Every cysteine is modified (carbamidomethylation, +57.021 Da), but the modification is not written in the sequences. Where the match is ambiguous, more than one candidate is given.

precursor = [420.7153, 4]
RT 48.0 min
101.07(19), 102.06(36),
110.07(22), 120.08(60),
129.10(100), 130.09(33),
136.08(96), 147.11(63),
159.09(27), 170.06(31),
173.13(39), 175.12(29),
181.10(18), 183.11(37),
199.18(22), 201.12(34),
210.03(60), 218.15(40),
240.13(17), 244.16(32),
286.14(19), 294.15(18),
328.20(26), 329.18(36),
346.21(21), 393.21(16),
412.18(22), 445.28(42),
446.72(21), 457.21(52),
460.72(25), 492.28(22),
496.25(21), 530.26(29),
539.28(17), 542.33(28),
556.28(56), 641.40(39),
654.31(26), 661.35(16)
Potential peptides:
- YQKHESFVSEVQAK [strong]
Modifications: none | Calculated monoisotopic mass: 1678.8315 Da | Mass error: +0.4 ppm | Cleavages seen: 6 of 13 | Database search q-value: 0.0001 | Source protein: Spectrin alpha chain, erythrocytic 1 (Spta1, P08032) | Species: Mus musculus
Assignments: 129.10: y1-18, 136.08: imm(Y), 147.11: y1, 120.08: imm(F), 445.28: y4, 218.15: y2, 102.06: imm(E), 329.18: y3-17, 201.12: y2-17, 130.09: y1-17, 328.20: y3-18, 460.72: b7^2+, 110.07: imm(H), 346.21: y3, 101.07: imm(Q), 661.35: y6

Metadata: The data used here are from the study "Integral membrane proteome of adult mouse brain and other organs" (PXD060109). Sample from Mus musculus. Experimental condition: genotype: wild type; material: spleen; extract: integral membrane fraction (carbonate-extracted); time: adult. Protease: trypsin.